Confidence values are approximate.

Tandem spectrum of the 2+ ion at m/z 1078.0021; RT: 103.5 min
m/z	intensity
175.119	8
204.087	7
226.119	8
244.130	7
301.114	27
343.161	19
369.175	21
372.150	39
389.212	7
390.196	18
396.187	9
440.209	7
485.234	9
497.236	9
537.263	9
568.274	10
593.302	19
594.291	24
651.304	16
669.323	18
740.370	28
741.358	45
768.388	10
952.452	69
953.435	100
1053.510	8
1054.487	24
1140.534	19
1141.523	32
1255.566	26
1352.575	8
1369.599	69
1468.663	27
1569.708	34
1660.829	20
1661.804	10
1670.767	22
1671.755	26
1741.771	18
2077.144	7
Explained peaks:
226.119 int. AAT-18
244.130 int. AAT
301.114 int. GGDA
343.161 b4
390.196 y4
396.187 b5-18
485.234 b6
537.263 y5
568.274 b7-18
594.291 y6
669.323 b8-18
741.358 y7
768.388 b9-18
953.435 y9
1054.487 y10
1141.523 y11
1255.566 y12
1352.575 y13-17
1369.599 y13
1468.663 y14
1569.708 y15
1670.767 y16
1741.771 y17
What it could be:
  IGGDAATTVNNSTPDFGFGGQ(+0.98)K, probability 0.90
Elemental formula: C92H139N25O35; Share of listed intensity explained: 64%

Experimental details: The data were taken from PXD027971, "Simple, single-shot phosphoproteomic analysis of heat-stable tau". Organisms in this study: Macaca mulatta and Rattus norvegicus. Experimental condition: material: dorsolateral prefrontal cortex; time: 15.5 years of age; age group: young; extract: heat-stable fraction, total lysate (unenriched). Digestion of the proteins employed trypsin. The measurements were made on Q Exactive.